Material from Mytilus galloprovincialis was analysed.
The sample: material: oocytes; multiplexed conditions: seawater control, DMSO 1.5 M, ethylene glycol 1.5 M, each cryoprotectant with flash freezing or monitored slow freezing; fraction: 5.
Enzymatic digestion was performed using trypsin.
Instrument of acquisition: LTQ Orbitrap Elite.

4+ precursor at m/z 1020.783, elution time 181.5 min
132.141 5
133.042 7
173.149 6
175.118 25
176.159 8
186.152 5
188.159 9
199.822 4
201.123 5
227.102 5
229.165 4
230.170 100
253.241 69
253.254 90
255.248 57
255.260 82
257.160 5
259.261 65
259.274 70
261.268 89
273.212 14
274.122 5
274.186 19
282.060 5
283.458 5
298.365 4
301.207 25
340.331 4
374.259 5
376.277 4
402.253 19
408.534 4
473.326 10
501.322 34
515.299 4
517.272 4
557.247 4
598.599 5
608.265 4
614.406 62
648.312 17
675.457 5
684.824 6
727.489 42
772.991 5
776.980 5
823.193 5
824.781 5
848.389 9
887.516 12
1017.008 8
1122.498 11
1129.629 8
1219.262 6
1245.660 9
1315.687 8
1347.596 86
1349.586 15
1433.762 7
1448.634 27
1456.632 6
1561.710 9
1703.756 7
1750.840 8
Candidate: (+229.16)-ATVLIC(+57.02)LEDAMK(+229.16)EDNK(+229.16)LTPEC(+57.02)LAEMNEVR
Posterior probability: 0.99
Runners-up: -
Formula: C165[13C]12H298N41[15N]3O56S4
Calculated mass: 4079.1020 Da
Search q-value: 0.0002
From protein: Golgi apparatus protein 1 (MGAL_10B091160, A0A8B6HJY5)
Organism: Mytilus galloprovincialis
Neutral mass: 4079.103 Da
Residues the ladder does not order: L7-E8, D9-A10, M11-D14, N15-K16, P19-L22, A23-E24, N26-E27
Marked peaks: 230.170 [tag ion], 1347.596 [y11], 614.406 [b4], 727.489 [b5], 501.322 [b3], 1448.634 [y12], 175.118 [y1], 301.207 [b1], 402.253 [b2], 274.186 [y2], 648.312 [y5], 273.212 [a1], 887.516 [b6], 473.326 [a3], 848.389 [y7], 1561.710 [y13], 1315.687 [b10], 1129.629 [b8], 1017.008 [y15^2], 133.042 [imm C(cam)], 374.259 [a2], 257.160 [y2-NH3], 517.272 [y4]